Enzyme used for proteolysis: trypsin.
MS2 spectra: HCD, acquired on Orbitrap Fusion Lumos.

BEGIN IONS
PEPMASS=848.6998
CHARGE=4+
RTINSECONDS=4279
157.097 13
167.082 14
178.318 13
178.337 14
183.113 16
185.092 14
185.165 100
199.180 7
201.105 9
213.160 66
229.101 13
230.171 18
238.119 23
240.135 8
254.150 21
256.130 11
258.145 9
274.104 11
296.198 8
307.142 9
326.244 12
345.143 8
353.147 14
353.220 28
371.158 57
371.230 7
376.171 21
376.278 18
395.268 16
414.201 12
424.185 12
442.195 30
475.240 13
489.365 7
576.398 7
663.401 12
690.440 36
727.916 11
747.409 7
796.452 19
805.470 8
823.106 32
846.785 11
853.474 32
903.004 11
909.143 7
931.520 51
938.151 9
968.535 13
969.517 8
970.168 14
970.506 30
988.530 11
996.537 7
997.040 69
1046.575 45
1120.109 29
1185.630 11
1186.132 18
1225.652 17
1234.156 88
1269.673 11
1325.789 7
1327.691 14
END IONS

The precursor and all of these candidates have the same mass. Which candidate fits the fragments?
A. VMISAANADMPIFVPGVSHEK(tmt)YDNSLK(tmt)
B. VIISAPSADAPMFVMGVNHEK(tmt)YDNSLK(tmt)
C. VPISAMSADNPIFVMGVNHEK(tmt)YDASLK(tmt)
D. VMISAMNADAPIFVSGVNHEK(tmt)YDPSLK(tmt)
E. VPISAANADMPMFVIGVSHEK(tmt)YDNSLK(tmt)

Answer: B
The number of matched b and y ions is 10 for A, 24 for B, 5 for C, 3 for D and 10 for E.

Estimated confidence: near certain
Identified fragments:
157.097,int(GV)
167.082,int(PS-H2O)
185.092,int(PS)
185.165,a2
201.105,int(PM-CO)
213.160,b2
229.101,int(PM)
230.171,intact tag
238.119,int(SAP-H2O)
256.130,int(SAP)
274.104,int(SAD)
326.244,b3
345.143,int(SADA)
371.158,int(PSAD)
376.171,int(PMF)
376.278,y1
395.268,b4-H2O
442.195,int(PSADA)
475.240,int(PMFV)
489.365,y2
576.398,y3
663.401,y7++
690.440,y4
727.916,y8++
796.452,y9++
805.470,y5
823.106,y17+++
846.785,y18+++
853.474,y10++
903.004,y11++
931.520,y12++
968.535,y6
970.168,y22+++
970.506,y22+++ iso1
988.530,y13-NH3++
997.040,y13++
1046.575,y14++
1120.109,y15++
1185.630,y16++
1186.132,y16++ iso1
1225.652,y17-NH3++
1234.156,y17++
1269.673,y18++
1325.789,y7